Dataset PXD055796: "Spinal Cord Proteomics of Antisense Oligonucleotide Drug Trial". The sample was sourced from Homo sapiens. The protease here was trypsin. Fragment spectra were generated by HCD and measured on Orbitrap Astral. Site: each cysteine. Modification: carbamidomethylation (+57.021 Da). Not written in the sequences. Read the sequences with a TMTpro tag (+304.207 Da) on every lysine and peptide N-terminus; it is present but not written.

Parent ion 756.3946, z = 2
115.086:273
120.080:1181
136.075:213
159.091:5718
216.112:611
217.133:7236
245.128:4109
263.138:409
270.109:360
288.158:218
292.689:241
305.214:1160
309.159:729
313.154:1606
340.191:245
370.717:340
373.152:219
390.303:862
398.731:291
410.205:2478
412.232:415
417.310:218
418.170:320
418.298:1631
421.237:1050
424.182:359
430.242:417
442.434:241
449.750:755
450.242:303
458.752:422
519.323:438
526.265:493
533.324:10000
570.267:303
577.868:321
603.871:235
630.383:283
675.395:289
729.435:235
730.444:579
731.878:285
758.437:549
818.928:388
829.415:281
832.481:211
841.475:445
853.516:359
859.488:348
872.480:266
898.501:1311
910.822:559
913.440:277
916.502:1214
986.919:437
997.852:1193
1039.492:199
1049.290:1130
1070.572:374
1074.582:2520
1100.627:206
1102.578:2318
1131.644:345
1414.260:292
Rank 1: IDPQTGWPFF
Estimated probability: 0.99
Formula: C68[13C]7H103N13[15N]2O18 | Monoisotopic mass: 1510.7781 Da | Precursor mass error: -2.3 ppm | Protein: BAG family molecular chaperone regulator 3 (BAG3, O95817) | Residues: 30-39 | Protein's organism: Homo sapiens | Precursor neutral mass: 1510.775 Da | Order taken from the database: none
Peak labels: [(120.08, "imm(F)"), (159.09, "imm(W)"), (217.13, "int. PF-CO"), (245.13, "int. PF"), (305.21, "whole tag"), (313.15, "y2"), (390.30, "a1"), (410.21, "y3"), (418.30, "b1"), (533.32, "b2"), (570.27, "int. PQTGW"), (630.38, "b3"), (730.44, "a4"), (758.44, "b4"), (841.48, "b5-H2O"), (859.49, "b5"), (898.50, "b6-H2O"), (916.50, "b6"), (1074.58, "a7"), (1102.58, "b7")]